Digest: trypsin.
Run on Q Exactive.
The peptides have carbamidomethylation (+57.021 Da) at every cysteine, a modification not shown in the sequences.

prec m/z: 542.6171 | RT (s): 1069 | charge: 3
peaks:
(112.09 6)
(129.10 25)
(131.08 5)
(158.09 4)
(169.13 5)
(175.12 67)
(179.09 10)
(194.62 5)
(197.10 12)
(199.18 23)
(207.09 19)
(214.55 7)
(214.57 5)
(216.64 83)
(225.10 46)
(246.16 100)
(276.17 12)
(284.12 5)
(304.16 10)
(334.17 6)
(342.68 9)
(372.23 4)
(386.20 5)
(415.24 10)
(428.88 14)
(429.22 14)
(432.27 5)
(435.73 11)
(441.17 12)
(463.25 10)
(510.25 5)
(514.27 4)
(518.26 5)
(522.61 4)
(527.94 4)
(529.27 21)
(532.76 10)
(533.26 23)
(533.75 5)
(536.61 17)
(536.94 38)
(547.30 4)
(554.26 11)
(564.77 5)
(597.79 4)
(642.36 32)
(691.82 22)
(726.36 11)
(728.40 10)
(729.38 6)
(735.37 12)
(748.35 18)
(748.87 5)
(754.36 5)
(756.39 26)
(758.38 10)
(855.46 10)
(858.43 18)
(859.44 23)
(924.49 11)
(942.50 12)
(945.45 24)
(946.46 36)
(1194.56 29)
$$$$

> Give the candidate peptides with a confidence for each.
LIDREEVSHDTRR
Est. probability: 0.99

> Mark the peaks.
175.12 is y1; 432.27 is y3; 216.64 is y3++; 547.30 is y4; 342.68 is y5++; 386.20 is y6++; 435.73 is y7++; 564.77 is y9++; 428.88 is y10+++; 756.39 is b6; 855.46 is b7; 942.50 is b8; 1194.56 is b10; 597.79 is b10++; 726.36 is b12++; 158.09 is y1-NH3; 415.24 is y3-NH3; 334.17 is y5-NH3++; 754.36 is y6-NH3; 691.82 is y11-NH3++; 924.49 is b8-H2O; 199.18 is a2; 728.40 is a6; 536.61 is precursor-H2O+++; 536.94 is precursor-NH3+++; 197.10 is int. SH-CO; 207.09 is int. SH-H2O; 225.10 is int. SH; 441.17 is int. SHDT; 514.27 is int. IDRE; 112.09 is immonium R-NH3; 429.22 is y10+++ 13C